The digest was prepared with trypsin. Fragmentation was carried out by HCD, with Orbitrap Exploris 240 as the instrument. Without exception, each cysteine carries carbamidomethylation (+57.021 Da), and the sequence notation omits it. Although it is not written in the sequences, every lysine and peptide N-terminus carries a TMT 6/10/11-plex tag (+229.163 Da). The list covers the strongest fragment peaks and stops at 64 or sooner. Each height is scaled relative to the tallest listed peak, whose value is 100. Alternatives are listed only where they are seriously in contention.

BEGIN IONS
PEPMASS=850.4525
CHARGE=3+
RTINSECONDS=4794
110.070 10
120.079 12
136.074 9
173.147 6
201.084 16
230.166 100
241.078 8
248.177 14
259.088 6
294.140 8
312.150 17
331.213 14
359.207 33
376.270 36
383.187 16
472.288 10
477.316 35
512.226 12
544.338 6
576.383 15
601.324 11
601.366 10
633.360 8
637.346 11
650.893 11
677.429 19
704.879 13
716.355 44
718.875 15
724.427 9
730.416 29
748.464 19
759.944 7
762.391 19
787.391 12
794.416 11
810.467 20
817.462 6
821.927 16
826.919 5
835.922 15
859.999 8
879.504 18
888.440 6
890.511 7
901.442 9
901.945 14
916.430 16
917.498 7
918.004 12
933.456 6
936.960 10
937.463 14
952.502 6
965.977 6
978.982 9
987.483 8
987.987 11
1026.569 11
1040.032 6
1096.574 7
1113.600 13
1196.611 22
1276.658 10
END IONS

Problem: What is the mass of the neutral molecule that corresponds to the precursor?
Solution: The calculation (m/z − 1.00728) × 3 returns 2548.336 Da.

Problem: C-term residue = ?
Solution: The residue is lysine (K).

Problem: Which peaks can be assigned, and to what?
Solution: 376.270 (y1 +K), 477.316 (y2 +T), 576.383 (y3 +V), 677.429 (y4 +T), 748.464 (y5 +A), 879.504 (y6 +M), 1026.569 (y7 +F), 1113.600 (y8 +S), 1276.658 (y9 +Y), 817.462 (y10++ +K), 917.498 (y12++ +AE), 359.207 (b1 +E), 472.288 (b2 +I), 601.324 (b3 +E), 716.355 (b4 +D), 787.391 (b5 +A), 916.430 (b6 +E), 637.346 (b7++ +K), 718.875 (b8++ +Y), 762.391 (b9++ +S), 835.922 (b10++ +F), 901.442 (b11++ +M), 936.960 (b12++ +A), 987.483 (b13++ +T), 1096.574 (y8-NH3), 826.919 (b10-H2O++), 331.213 (a1), 888.440 (a6), 201.084 (AE internal), 120.079 (immonium F), 136.074 (immonium Y), 230.166 (whole tag), 901.945 (b11++ M+1), 918.004 (y12++ M+1), 937.463 (b12++ M+1), 987.987 (b13++ M+1)

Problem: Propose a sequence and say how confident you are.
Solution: EIEDAEKYSFMATVTK (99%)